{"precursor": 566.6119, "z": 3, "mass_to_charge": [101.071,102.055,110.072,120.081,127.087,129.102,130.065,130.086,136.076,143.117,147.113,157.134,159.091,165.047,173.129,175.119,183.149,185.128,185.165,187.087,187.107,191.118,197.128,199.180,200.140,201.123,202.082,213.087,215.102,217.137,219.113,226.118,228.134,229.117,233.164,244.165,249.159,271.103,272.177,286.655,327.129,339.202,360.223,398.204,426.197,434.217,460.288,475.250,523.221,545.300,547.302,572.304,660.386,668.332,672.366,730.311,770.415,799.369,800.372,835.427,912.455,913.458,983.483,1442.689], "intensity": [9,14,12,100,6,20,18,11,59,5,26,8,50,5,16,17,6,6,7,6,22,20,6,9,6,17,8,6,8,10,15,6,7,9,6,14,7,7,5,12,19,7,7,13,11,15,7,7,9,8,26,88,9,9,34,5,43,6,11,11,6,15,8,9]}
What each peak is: 175.119 = y1, 434.217 = y3, 547.302 = y4, 660.386 = y5, 523.221 = b4, 572.304 = b5-CH4SO, 233.164 = a2, 102.055 = imm. E, 120.081 = imm. F
Interpretation: IFM[Oxidation]DISADELLC[Carbamidomethyl]VR (0.90)
Modified residues: oxidation on M3 and carbamidomethylation on C12; Monoisotopic mass: 1696.8164 Da; Precursor error: -1.5 ppm; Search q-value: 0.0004; Protein match: Titin isoform X1 (ttn.2, A0AC58GHF7); Species: Danio rerio; Order taken from the database: I1-D4, I5-E9, C12-V13

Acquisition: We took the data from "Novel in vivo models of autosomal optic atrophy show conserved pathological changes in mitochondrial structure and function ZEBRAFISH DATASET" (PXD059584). The sample was prepared from Danio rerio. Conditions of this sample: material: larval heads. The digestion used trypsin. Tandem mass spectra were obtained on Q Exactive. Peaks come from MaxQuant's processed lists, in which most multiply charged fragments are given as 1+.